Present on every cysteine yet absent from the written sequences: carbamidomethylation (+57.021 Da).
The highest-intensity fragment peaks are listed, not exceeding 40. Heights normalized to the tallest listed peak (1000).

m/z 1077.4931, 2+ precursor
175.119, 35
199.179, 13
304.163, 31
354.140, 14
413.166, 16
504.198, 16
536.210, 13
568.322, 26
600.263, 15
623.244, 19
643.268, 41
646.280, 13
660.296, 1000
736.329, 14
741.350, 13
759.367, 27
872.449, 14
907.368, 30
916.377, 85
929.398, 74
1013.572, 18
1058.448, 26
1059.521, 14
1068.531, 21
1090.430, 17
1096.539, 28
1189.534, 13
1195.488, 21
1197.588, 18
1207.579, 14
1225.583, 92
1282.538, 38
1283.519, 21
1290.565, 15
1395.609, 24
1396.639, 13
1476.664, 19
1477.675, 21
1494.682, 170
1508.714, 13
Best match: SSGQSAQLLSHEPGDPPCMR (fairly high, 90%)
Modified residues: only the fixed ones
Formula: C87H140N28O32S2
Explained intensity: 79%
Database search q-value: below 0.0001
From protein: Nuclear pore complex protein Nup93 (Nup93, Q8BJ71)
Species: Mus musculus
Stretches of unproven order: S1-Q7, S10-H11, P13-D15, P16-M19
Ion assignments:
| m/z | ion |
|---|---|
| 175.119 | y1 +R |
| 660.296 | y5 |
| 929.398 | y8 +PGD |
| 1058.448 | y9 +E |
| 1282.538 | y11 +SH |
| 1395.609 | y12 +L |
| 646.280 | b7 |
| 759.367 | b8 +L |
| 872.449 | b9 +L |
| 1096.539 | b11 +SH |
| 1225.583 | b12 +E |
| 1494.682 | b15 +PGD |
| 643.268 | y5-NH3 |
| 741.350 | b8-H2O |
| 1207.579 | b12-H2O |
| 1476.664 | b15-H2O |
| 1197.588 | a12 |
| 354.140 | int SHE |
| 1477.675 | b15-H2O 13C |

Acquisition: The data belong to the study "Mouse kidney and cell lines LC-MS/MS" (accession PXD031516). Sample organism: Mus musculus. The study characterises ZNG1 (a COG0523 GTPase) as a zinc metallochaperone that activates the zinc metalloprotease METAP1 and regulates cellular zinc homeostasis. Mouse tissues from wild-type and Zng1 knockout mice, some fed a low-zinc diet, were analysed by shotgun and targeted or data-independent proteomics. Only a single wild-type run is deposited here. The sample: genotype: wild type. Enzyme: trypsin. Ions fragmented via HCD.